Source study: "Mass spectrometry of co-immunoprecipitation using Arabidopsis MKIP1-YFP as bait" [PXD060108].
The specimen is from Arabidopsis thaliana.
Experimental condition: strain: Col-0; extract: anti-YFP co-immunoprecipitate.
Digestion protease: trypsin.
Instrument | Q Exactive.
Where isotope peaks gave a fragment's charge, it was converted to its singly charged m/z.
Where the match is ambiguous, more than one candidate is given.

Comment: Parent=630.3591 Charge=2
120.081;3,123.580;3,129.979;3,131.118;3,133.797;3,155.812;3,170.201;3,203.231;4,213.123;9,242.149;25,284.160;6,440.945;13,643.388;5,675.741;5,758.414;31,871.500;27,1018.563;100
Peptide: IQFIDLLQNR (0.90)
Mods: none
Formula: C57H94N16O16
Theoretical neutral mass: 1258.7034 Da
Error: +0.2 ppm
Intensity explained: 78%
Backbone bonds with an ion: 4 of 9
Order taken from the database: I1-Q2, L6-R10
Fragment assignments: 120.081 is immonium F, 242.149 is b2, 643.388 is y5, 758.414 is y6, 871.500 is y7, 1018.563 is y8